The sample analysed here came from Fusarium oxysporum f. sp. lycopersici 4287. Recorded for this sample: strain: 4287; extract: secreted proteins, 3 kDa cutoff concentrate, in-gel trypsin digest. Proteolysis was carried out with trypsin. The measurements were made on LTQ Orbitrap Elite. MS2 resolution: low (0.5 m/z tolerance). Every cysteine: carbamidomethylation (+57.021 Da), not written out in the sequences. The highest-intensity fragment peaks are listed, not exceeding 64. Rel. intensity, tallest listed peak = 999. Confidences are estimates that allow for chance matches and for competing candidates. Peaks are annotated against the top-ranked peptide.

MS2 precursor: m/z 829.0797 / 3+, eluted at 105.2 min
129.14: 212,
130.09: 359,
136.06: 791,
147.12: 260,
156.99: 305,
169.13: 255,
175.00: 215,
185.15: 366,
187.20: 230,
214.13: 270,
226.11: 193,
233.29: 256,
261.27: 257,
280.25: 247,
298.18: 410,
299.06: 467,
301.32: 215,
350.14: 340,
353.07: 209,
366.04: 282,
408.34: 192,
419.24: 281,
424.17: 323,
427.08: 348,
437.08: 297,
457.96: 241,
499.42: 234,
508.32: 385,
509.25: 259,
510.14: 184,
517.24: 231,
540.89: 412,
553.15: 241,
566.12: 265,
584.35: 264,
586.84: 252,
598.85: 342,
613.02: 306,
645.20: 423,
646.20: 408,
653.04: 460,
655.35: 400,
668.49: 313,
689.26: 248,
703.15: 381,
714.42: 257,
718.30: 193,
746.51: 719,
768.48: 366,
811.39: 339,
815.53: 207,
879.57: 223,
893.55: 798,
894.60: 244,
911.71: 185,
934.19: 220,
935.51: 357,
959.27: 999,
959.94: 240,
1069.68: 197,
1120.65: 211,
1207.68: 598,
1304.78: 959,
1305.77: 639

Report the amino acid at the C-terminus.
The residue is lysine (K).

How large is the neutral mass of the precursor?
Result 2484.217 Da; calc: (m/z − 1.00728) × 3.

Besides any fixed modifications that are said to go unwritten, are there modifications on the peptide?
No reportable modification.

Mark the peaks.
147.12 = y1, 517.24 = y4, 746.51 = y7, 893.55 = y8, 1120.65 = y11, 1207.68 = y12, 1304.78 = y13, 653.04 = y13²⁺, 508.32 = b5, 655.35 = b6, 768.48 = b7, 129.14 = y1-H2O, 499.42 = y4-H2O, 185.15 = b2-H2O, 419.24 = b4-H2O, 879.57 = b8-H2O, 703.15 = b14-H2O²⁺, 136.06 = imm(Y), 894.60 = y8+i, 1305.77 = y13+i

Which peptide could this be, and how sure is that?
SDYAAFIENGIPSGGLFTGAEQLK (0.99)

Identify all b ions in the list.
b5, b6 and b7.